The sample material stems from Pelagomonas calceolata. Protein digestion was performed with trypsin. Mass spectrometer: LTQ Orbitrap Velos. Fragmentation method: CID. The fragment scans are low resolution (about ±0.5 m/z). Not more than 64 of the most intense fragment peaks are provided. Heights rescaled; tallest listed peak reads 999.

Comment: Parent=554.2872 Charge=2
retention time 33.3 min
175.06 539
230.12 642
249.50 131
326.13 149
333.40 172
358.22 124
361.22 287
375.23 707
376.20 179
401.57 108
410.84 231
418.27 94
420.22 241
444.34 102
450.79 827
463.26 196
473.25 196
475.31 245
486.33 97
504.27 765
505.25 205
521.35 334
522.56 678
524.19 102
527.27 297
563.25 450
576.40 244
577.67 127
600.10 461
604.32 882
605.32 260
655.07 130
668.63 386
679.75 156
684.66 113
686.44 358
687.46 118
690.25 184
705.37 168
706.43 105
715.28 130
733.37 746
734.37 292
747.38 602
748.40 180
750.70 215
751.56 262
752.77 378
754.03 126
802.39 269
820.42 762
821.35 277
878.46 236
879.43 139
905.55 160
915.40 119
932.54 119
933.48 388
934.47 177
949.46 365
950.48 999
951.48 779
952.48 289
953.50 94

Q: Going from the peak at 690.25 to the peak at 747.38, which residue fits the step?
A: Gap of 57.13 observed, consistent with residue mass 57.02 for glycine (G).

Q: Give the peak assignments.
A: 175.06 (y1 +R), 375.23 (y3 +SI), 504.27 (y4 +E), 690.25 (y6 +GE), 747.38 (y7 +G), 361.22 (b1 +[TMT6plex]-M), 418.27 (b2 +G), 475.31 (b3 +G), 604.32 (b4 +E), 733.37 (b5 +E), 820.42 (b6 +S), 933.48 (b7 +I), 358.22 (y3-17), 486.33 (y4-18), 715.28 (b5-18), 802.39 (b6-18), 915.40 (b7-18), 705.37 (a5), 376.20 (y3 isotope), 505.25 (y4 isotope), 605.32 (b4 isotope), 734.37 (b5 isotope), 748.40 (y7 isotope), 821.35 (b6 isotope), 934.47 (b7 isotope)

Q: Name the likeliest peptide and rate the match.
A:
1. [TMT6plex]-MGGEESIR (99%)

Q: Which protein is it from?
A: BspA family leucine-rich repeat surface protein (PECAL_3P23410, A0A8J2SI20), residues 200 to 207.

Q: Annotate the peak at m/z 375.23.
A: You are looking at y3 at m/z 375.23, which corresponds to the last 3 residues (SIR), charge 1+.